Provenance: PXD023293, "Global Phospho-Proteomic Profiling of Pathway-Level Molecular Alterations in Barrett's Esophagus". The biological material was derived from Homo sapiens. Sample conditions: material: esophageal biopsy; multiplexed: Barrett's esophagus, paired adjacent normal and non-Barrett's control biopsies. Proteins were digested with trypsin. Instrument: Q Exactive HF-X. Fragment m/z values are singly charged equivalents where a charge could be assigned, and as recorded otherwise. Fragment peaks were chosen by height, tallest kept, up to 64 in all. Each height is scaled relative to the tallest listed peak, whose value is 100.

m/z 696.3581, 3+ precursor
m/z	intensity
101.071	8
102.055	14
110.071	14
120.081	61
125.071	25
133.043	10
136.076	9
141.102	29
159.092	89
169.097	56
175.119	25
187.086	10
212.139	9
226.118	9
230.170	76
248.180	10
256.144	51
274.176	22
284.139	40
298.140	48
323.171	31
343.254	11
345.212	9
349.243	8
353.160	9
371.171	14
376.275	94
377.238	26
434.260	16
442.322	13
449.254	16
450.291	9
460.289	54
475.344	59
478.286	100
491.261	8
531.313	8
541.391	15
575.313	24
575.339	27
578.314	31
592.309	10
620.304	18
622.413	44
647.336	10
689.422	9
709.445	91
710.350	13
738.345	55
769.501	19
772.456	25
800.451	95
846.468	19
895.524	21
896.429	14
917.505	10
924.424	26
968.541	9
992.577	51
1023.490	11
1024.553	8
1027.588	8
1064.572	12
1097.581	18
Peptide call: (tmt)-YGQC(cam)WVFAGTLN(deam)TALR
Estimated probability: 0.99
Lower-ranked matches: none
Elemental formula: C92[13C]4H144N23[15N]O26S | Precursor error: +0.8 ppm | Matched intensity: 30% | From protein: Protein-glutamine gamma-glutamyltransferase E (TGM3, Q08188) | Residues: 270-285 | Taxon: Homo sapiens
Peak identities: 101.071 [Q immonium], 120.081 [F immonium], 133.043 [C(cam) immonium], 136.076 [Y immonium], 159.092 [W immonium], 175.119 [y1], 230.170 [whole tag], 460.289 [y4], 575.313 [y5], 578.314 [b3], 710.350 [a4], 738.345 [b4], 846.468 [y8], 896.429 [a5], 917.505 [y9], 924.424 [b5], 1023.490 [b6], 1064.572 [y10]